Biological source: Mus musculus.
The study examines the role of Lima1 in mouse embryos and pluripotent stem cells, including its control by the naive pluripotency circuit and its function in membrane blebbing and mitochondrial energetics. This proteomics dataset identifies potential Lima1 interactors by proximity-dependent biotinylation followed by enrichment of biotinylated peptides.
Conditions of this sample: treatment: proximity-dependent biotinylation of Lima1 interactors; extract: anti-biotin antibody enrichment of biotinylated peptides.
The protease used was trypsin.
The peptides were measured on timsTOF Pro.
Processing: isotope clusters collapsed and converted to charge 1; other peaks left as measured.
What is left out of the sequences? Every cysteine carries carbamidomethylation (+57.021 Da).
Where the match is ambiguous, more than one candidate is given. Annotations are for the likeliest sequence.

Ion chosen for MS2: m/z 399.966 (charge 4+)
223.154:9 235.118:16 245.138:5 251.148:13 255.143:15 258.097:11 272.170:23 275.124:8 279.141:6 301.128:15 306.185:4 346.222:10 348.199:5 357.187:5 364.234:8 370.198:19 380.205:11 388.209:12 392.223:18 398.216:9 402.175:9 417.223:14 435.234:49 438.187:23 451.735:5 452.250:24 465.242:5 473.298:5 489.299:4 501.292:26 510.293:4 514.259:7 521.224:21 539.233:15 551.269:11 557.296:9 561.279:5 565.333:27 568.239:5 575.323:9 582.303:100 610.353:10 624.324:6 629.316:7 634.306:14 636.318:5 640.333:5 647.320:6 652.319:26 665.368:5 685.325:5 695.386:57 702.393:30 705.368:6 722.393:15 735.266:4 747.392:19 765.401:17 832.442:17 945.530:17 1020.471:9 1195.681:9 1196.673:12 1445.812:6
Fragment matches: 272.170 [y2], 435.234 [y3], 582.303 [y4], 695.386 [y5], 348.199 [y5^2], 832.442 [y6], 945.530 [y7], 1195.681 [y9], 402.175 [b3], 539.233 [b4], 652.319 [b5], 765.401 [b6], 451.735 [b7^2], 388.209 [b9^3], 255.143 [y2-NH3], 417.223 [y3-H2O], 521.224 [b4-H2O], 634.306 [b5-H2O], 747.392 [b6-H2O], 624.324 [a5], 223.154 [internal HI-CO], 251.148 [internal HI], 275.124 [internal HH], 301.128 [internal YH], 364.234 [internal HII], 398.216 [internal HLF], 438.187 [internal YHH], 501.292 [internal HHII], 551.269 [internal YHHI], 561.279 [internal HLFY]
Proposed peptides:
#1 TYHHIIHLFYPR [99%]
Share of listed intensity explained: 64%
Bond coverage: 8 of 11
Source protein: Small ribosomal subunit protein mS39 (Ptcd3, Q14C51)
Residues: 370-381
Species: Mus musculus
Observed mass: 1595.835 Da
Termini: one end was not made by the enzyme
Stretches of unproven order: T1-H3, P11-R12